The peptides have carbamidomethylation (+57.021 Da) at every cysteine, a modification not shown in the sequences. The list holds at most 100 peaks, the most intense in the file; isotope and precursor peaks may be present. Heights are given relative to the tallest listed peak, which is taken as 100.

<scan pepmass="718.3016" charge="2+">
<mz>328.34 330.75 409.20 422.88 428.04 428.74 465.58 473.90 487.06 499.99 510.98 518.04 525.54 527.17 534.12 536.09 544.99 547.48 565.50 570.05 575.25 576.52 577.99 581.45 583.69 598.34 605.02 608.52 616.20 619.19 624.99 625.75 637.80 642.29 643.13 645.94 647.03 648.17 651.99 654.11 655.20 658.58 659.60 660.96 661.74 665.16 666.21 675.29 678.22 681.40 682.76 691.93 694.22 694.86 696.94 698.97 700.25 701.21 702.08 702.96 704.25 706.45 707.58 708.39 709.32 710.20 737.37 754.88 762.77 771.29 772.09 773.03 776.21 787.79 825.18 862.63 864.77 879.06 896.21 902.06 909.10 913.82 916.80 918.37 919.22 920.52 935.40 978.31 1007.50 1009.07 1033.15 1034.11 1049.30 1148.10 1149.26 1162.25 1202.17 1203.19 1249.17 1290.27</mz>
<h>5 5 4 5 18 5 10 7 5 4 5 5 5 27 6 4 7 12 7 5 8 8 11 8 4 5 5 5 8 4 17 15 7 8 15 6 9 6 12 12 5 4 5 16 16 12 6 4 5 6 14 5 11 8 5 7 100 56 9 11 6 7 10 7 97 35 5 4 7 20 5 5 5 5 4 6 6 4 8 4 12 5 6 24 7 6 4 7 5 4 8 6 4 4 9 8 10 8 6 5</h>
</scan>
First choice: DATDDFEDVGHSK (very strong)
Modified residues: none | Elemental formula: C59H86N16O26 | Calculated monoisotopic mass: 1434.5899 Da | Error: -0.9 ppm | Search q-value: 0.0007 | Order taken from the database: A2-D5, G10-K13
Fragment ions:
- y4, 428.04
- b5-H2O, 499.99
- b5, 518.04
- y5, 527.17
- y6, 642.29
- b6-H2O, 647.03
- y12++, 660.96
- b6, 665.16
- b6 M+1, 666.21
- parent-H2O++, 709.32
- y7, 771.29
- b7-H2O, 776.21
- b8, 909.10
- y8, 918.37
- y8 M+1, 919.22

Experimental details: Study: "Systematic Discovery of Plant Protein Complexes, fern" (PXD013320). This sample is of Ceratopteris richardii origin. Recorded for this sample: run type: fraction series; material: frond extract; extract: native extract, size exclusion chromatography. The proteins were cleaved with trypsin. Analysis was carried out on Orbitrap Fusion. Fragment masses are of low resolution, good to about 0.5 m/z.